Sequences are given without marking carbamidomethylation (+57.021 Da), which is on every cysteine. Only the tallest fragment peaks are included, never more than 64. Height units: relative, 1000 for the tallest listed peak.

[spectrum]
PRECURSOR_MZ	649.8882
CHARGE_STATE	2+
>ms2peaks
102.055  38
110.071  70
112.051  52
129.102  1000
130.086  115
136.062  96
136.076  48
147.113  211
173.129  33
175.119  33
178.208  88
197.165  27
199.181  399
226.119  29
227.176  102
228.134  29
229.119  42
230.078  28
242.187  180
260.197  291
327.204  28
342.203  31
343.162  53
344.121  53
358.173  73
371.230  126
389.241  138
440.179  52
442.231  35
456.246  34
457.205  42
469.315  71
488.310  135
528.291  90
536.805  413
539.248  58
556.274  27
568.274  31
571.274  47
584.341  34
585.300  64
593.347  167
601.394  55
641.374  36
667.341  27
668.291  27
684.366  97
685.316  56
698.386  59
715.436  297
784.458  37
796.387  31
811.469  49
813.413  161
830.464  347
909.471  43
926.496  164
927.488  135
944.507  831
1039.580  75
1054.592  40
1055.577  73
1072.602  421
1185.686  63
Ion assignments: 129.102 -> y1-H2O, 944.507 -> y8, 1072.602 -> y9, 536.805 -> y9++, 199.181 -> a2, 830.464 -> y7, 715.436 -> y6, 260.197 -> y2, 147.113 -> y1, 242.187 -> y2-H2O, 593.347 -> y10++, 926.496 -> y8-H2O, 389.241 -> y3, 488.310 -> y4, 927.488 -> y8-NH3, 371.230 -> y3-H2O, 130.086 -> y1-NH3, 227.176 -> b2, 528.291 -> y9-NH3++, 1039.580 -> b9, 358.173 -> int KNN[Deamidated], 1055.577 -> y9-NH3, 469.315 -> b4, 1185.686 -> y10, 698.386 -> b6, 601.394 -> y5, 344.121 -> int NN[Deamidated]N, 343.162 -> int N[Deamidated]NI, 811.469 -> b7, 457.205 -> int NN[Deamidated]NI, 229.119 -> int VE, 1054.592 -> y9-H2O, 102.055 -> imm. E, 641.374 -> parent-NH3++, 442.231 -> int N[Deamidated]NIV, 456.246 -> int NIVE, 584.341 -> b5, 342.203 -> int IVE, 228.134 -> int NI, 327.204 -> int NIV, 230.078 -> int NN[Deamidated]
Putative IDs: {"ILKNN[Deamidated]NIVELK": 0.98}
Calculated mass: 1297.7606 Da
Precursor error: +1.0 ppm
Matched intensity: 84%
Bonds covered: 10 of 10
Precursor neutral mass: 1297.762 Da

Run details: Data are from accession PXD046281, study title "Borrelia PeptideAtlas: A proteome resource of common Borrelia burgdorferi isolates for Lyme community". The material is from Borreliella burgdorferi. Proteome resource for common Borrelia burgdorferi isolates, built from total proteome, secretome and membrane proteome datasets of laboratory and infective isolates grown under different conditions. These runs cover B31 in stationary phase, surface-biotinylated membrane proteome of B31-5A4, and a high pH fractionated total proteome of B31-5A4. Recorded for this sample: run type: fraction series; strain: B31-5A4; extract: total proteome, high pH reversed-phase fractionation; fraction: fraction 3.